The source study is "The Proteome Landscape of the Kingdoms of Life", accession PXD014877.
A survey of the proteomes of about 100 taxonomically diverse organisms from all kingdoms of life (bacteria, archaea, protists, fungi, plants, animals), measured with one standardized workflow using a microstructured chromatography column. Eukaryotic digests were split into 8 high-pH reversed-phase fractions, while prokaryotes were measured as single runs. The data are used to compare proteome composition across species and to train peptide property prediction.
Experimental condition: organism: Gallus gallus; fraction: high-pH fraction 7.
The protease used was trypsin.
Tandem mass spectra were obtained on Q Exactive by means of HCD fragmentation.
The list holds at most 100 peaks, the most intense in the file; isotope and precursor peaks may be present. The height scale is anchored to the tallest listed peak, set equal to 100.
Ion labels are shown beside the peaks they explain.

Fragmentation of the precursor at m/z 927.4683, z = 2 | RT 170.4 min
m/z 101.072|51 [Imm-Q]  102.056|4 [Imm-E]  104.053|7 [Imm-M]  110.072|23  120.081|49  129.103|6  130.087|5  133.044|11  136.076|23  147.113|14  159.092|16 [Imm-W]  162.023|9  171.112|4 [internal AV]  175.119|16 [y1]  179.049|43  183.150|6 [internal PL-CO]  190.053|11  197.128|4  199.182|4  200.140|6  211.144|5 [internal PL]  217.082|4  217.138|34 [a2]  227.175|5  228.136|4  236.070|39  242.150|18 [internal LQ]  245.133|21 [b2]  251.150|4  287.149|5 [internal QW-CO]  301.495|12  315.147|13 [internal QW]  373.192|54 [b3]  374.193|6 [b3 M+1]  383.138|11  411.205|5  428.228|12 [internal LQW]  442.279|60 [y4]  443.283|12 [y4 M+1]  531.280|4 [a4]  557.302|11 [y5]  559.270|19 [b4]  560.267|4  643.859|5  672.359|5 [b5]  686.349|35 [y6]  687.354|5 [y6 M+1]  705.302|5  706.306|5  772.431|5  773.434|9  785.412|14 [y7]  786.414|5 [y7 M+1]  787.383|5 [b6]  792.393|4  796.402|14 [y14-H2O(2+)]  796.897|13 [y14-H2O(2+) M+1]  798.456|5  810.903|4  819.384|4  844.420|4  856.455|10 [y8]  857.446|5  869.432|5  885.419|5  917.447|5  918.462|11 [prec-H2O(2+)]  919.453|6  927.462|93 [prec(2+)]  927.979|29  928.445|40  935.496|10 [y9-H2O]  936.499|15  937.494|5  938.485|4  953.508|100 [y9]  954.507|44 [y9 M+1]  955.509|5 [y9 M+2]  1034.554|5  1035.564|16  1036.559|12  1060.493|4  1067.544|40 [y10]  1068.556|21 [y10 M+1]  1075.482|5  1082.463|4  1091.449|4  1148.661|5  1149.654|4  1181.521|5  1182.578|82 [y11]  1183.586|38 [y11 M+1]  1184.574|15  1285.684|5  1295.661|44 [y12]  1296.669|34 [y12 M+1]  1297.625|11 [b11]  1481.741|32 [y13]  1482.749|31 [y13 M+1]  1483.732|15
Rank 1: MLQWLDNPAVEDGPLR
Probability correct: 99%
Other candidates: n/a
Calculated mass: 1852.9142 Da
Mass error: +4.2 ppm
Bond coverage: 12 of 15
Precursor neutral mass: 1852.922 Da
Cleavage: one end was not made by the enzyme
Order not shown by the fragments: M1-L2, G13-L15